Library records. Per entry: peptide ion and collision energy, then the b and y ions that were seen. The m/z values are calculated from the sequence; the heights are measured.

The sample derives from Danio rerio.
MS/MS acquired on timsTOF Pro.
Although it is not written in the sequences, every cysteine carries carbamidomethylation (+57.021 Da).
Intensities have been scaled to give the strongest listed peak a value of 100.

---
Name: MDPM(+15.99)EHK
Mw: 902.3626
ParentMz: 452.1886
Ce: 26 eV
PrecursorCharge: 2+
ms2:
  247.075: 10  # b2
  284.172: 22  # y2
  413.214: 28  # y3
  560.250: 29  # y4
  620.205: 5  # b5
  657.302: 100  # y5
  772.329: 31  # y6

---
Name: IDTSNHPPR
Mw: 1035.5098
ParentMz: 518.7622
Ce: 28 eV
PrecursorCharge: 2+
ms2:
  229.118: 9  # b2
  272.172: 12  # y2
  330.166: 14  # b3
  369.224: 100  # y3
  506.283: 16  # y4
  531.241: 11  # b5
  620.326: 10  # y5
  668.300: 16  # b6
  707.358: 11  # y6
  808.406: 23  # y7
  923.433: 14  # y8

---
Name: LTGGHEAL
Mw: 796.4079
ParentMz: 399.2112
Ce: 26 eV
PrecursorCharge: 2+
ms2:
  203.139: 26  # y2
  329.182: 4  # b4
  332.182: 4  # y3
  466.241: 100  # b5
  469.241: 100  # y4
  526.262: 21  # y5
  583.283: 24  # y6
  595.283: 35  # b6
  666.321: 36  # b7
  684.331: 14  # y7